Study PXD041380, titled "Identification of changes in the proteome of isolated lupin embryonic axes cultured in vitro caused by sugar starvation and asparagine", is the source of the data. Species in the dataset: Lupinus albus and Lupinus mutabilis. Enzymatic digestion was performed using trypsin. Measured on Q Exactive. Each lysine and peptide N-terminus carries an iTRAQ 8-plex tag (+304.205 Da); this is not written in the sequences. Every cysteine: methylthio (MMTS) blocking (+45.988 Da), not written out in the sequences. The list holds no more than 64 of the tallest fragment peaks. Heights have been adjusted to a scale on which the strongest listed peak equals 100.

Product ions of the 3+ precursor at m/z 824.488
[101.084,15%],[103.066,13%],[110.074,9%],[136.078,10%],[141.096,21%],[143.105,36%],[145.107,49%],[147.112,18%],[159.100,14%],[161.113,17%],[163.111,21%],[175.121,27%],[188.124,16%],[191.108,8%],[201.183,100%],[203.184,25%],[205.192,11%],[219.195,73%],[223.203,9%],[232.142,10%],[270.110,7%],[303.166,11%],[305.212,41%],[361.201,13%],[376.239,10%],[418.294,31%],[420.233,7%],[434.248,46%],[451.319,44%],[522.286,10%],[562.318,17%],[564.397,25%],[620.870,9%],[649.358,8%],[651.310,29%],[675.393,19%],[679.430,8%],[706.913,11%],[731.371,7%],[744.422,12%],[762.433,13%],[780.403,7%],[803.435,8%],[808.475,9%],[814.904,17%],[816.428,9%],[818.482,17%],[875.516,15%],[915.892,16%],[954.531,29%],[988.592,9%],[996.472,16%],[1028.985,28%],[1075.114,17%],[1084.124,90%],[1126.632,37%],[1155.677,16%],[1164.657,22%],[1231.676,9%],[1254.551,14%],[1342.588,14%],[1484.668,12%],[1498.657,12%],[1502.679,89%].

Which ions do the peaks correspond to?
m/z 451.32: y1+
m/z 564.40: y2+
m/z 679.43: y3+
m/z 808.48: y4+
m/z 434.25: b1+
m/z 562.32: b2+
m/z 675.39: b3+
m/z 762.43: b4+
m/z 875.52: b5+
m/z 988.59: b6+
m/z 1231.68: b8+
m/z 954.53: b11++
m/z 744.42: b4-H2O+
m/z 818.48: precursor-H2O+++
m/z 305.21: cleaved tag

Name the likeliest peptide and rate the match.
- EQLSILNEKEDIK (prob. 0.99)
Probable second peptide in the scan: SAWMTDEEFAR/2 at m/z 823.89, with b3+ 649.36, y5+ 651.31, b4+ 780.40, b6+ 996.47